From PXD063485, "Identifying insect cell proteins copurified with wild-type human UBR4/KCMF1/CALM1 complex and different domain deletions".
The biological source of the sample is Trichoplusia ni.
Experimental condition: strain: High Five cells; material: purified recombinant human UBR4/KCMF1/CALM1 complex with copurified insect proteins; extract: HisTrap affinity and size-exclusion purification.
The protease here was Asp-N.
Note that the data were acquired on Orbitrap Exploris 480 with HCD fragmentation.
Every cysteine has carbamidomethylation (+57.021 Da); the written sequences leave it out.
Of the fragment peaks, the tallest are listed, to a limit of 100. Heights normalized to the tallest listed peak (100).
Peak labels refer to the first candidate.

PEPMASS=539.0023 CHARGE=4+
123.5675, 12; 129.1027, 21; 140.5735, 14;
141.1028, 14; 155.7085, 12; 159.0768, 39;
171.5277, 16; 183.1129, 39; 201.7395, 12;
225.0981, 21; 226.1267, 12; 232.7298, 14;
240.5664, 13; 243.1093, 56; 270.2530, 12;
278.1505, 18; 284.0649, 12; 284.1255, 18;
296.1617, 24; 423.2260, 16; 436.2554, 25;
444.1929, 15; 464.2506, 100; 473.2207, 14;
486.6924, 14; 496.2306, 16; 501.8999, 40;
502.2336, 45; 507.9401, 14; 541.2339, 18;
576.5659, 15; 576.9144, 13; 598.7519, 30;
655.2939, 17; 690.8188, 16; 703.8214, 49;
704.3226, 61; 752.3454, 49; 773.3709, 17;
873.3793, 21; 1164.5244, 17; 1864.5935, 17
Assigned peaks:
159.08 a2+
225.10 y2-H2O+
243.11 y2+
278.15 int PPT-H2O
284.13 b3+
296.16 int PPT
423.23 int PPLD
464.25 int PPTPA
501.90 y14+++
502.23 y14+++ isotope
541.23 y10++
598.75 y11++
655.29 y12++
703.82 y13++
704.32 y13++ isotope
752.35 y14++
873.38 y8+
Call: DAPPTPAPPLDAHDDSQGKHS (prob. 90%)
Calculated mass: 2151.9821 Da | Bond coverage: 8 of 20 | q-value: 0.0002 | Organism: Trichoplusia ni | Order not fixed by the main ion series: D1-P3, P4-A7, A12-H13, D14-K19, H20-S21